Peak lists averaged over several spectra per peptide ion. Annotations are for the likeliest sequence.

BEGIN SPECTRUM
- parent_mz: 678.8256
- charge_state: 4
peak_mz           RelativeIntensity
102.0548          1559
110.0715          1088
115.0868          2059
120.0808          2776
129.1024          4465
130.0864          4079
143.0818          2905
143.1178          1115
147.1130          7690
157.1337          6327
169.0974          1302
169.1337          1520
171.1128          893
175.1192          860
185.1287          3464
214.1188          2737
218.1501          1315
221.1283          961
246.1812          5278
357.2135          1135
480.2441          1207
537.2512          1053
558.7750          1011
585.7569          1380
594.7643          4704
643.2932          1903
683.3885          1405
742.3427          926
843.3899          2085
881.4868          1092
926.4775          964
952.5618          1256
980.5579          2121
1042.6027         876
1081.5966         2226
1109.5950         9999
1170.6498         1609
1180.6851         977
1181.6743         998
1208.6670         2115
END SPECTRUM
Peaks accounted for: y1 147.1130, y2 218.1501, y4 480.2441, y6 742.3427, y7 843.3899, b2 143.0818, b3 214.1188, y1-H2O 129.1024, y1-NH3 130.0864, a2 115.0868, immonium E 102.0548, immonium F 120.0808
Putative peptide: AAAAPVTGPLADDPIQETITFDDFAK and a potassium ion in place of a proton (+37.956 Da), position not fixed by the fragments, probable, 90%
Protein match: Methionine--tRNA ligase (metG, P00959); Location: 553-578; Taxon: Escherichia coli

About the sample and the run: The analysed material came from Escherichia coli. Fragment ions were generated by HCD.